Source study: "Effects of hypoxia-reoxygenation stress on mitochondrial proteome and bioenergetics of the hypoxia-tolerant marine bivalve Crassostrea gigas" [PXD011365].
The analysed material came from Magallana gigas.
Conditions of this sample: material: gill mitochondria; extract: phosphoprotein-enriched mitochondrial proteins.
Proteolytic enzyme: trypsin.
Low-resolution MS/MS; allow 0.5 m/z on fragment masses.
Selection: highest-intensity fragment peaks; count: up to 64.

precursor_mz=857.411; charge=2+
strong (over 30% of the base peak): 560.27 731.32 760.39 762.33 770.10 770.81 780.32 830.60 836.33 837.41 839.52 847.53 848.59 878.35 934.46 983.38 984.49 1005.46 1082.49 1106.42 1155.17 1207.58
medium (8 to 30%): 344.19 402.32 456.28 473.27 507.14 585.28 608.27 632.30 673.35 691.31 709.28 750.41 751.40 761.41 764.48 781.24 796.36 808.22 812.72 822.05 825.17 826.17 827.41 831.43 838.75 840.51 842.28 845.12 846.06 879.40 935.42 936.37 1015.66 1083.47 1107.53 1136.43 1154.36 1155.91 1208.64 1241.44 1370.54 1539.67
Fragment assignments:
| m/z | ion |
|---|---|
| 402.32 | y4 |
| 473.27 | y5 |
| 560.27 | y6 |
| 673.35 | y7 |
| 760.39 | y8 |
| 847.53 | y9 |
| 934.46 | y10 |
| 1005.46 | y11 |
| 1106.42 | y12 |
| 1207.58 | y13 |
| 1370.54 | y14 |
| 751.40 | y15++ |
| 344.19 | b3 |
| 507.14 | b4 |
| 608.27 | b5 |
| 709.28 | b6 |
| 780.32 | b7 |
| 1154.36 | b11 |
| 1241.44 | b12 |
| 1539.67 | b16 |
| 456.28 | y5-NH3 |
| 691.31 | b6-H2O |
| 762.33 | b7-H2O |
| 1136.43 | b11-H2O |
| 761.41 | y8 13C |
| 781.24 | b7 13C |
| 935.42 | y10 13C |
| 1107.53 | y12 13C |
| 1208.64 | y13 13C |
Candidates:
  DPMYTTASSSLSAGGIR | 0.99
Molecular formula: C71H116N20O27S | Calculated mass: 1712.8039 Da | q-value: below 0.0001 | Neutral mass: 1712.807 Da